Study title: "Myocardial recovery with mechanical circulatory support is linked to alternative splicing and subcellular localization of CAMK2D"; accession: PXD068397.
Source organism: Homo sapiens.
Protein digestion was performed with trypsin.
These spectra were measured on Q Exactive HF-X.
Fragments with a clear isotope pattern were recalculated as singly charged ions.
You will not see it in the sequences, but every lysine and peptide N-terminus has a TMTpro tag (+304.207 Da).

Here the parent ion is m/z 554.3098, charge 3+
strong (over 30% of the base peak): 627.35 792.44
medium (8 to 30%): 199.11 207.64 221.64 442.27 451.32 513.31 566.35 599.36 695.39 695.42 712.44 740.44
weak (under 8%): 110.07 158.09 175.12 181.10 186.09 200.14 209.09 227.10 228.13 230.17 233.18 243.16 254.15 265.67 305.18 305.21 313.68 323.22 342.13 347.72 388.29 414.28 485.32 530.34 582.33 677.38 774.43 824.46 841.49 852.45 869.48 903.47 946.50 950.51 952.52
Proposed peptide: HANLEPEDK (almost certain, 99%)
Elemental formula: C60[13C]14H119N15[15N]4O23; Precursor error: -0.1 ppm; Bond coverage: 8 of 8; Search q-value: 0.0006; From protein: ATP-dependent DNA helicase Q1 (RECQL, P46063); Residues: 345-353
Ion assignments: b3 627.35; y4 792.44; b2 513.31; b1 442.27; y2 566.35; b1 2+ 221.64; b4 740.44; y1 451.32; a3 599.36; y3 695.39; a4 712.44; internal-EP-CO 199.11; b5 869.48; intact tag 305.21; a1 414.28; immonium H 110.07; internal-EP 227.10; y3-H2O 677.38; b3-H2O 2+ 305.18; b5-NH3 852.45; internal-AN 186.09; internal-NL-CO 200.14; y5-H2O 903.47; a5 841.49; internal-PED 342.13; internal-EP-H2O 209.09; internal-AN-CO 158.09; internal-NL 228.13; a2 485.32; y4-H2O 774.43